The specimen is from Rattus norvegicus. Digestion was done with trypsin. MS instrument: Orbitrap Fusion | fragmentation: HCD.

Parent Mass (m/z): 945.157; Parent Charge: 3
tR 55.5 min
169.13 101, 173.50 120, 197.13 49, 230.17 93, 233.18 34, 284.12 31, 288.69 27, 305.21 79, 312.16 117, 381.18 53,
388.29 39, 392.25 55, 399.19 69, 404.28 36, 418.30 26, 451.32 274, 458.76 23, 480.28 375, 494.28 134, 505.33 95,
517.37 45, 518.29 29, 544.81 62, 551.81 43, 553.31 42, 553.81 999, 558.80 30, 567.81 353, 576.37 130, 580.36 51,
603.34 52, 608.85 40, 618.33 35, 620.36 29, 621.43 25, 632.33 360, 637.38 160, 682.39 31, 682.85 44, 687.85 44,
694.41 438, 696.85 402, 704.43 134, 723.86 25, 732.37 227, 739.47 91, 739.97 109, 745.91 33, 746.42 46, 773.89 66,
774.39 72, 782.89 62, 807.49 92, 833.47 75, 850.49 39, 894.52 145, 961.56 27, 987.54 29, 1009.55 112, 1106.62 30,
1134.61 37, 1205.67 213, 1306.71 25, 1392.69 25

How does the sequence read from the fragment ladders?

The neutral mass is 2832.449 Da for the 3+ precursor at m/z 945.157.

y ladder as read from the C-terminus, with water plus a proton (19.018) as the base:
y1 451.32: +432.30 = K(+304.21)
y2 580.36: +129.04 = E
y3 637.38: +57.02 = G
y4 694.41: +57.03 = G
y5 807.49: +113.08 = L/I
y6 894.52: +87.03 = S
y7 1009.55: +115.03 = D
y9 1205.67: +196.12 = a gap (could be P + V, in either order)
y10 1306.71: +101.04 = T
What is left from the last y ion to MH+: 1526.75 = an open gap

b ladder (N-terminus first), start = proton (1.007):
b1 392.25: +391.24 = S with the terminal +304.21
b2 505.33: +113.08 = L/I
b3 576.37: +71.04 = A
b4 704.43: +128.06 = Q
b5 833.47: +129.04 = E

The complement of y 1306.71 lies 694.28 from b 833.47: an open gap

These singly charged ions give only part of the sequence: (tmtpro)-SLAQE[694.28 Da]T[196.12 Da]DSLGGEK(tmtpro). Read L as L or I.

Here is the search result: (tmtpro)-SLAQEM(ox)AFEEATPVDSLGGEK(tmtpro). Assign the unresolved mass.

M(ox)AFEEA weighs 694.263, for the gap of 694.28.
PV weighs 196.121, for the gap of 196.12.
Its calculated mass is 2832.435 Da, and the precursor gives 2832.449.

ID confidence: 99%
Peak annotations: 694.41 [y(4)+]; 451.32 [y(1)+]; 1205.67 [y(9)+]; 637.38 [y(3)+]; 894.52 [y(6)+]; 704.43 [b(4)+]; 576.37 [b(3)+]; 312.16 [internal PVD]; 1009.55 [y(7)+]; 505.33 [b(2)+]; 807.49 [y(5)+]; 305.21 [tag ion]; 833.47 [b(5)+]; 399.19 [internal EATP]; 392.25 [b(1)+]; 603.34 [y(9)++]; 580.36 [y(2)+]; 1134.61 [b(8)-CH4SO+]; 987.54 [b(7)-CH4SO+]; 620.36 [y(3)-NH3+]; 1306.71 [y(10)+]; 1392.69 [b(10)-CH4SO+]